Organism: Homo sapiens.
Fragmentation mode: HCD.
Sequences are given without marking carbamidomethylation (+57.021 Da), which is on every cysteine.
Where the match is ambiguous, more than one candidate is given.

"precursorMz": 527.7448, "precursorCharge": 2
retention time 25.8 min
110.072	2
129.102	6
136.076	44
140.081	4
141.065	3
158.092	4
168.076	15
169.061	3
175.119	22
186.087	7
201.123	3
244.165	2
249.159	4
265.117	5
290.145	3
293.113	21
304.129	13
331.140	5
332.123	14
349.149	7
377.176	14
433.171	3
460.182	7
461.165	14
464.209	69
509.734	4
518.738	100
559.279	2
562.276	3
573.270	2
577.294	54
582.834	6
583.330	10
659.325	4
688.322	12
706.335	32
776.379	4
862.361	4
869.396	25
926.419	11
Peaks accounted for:
imm(Y)	136.076
a2	158.092
b2-18	168.076
b2-17	169.061
y1	175.119
b2	186.087
LS internal	201.123
YE-28 internal	265.117
y2	290.145
YE internal	293.113
b3-18	331.140
b3-17	332.123
b3	349.149
y3	377.176
b4-18	460.182
b4-17	461.165
y4	464.209
prec-18(2+)	518.738
y5-18	559.279
b5-18	573.270
y5	577.294
y6-18	688.322
y6	706.335
b8-18	862.361
y7	869.396
y8	926.419
Peptide: QGYELSSDR - very strong
Modifications: none
Calculated monoisotopic mass: 1053.4727 Da
From protein: EGF-containing fibulin-like extracellular matrix protein 1 (EFEMP1, Q12805)
Taxon: Homo sapiens
Measured neutral mass: 1053.475 Da
Stretches of unproven order: none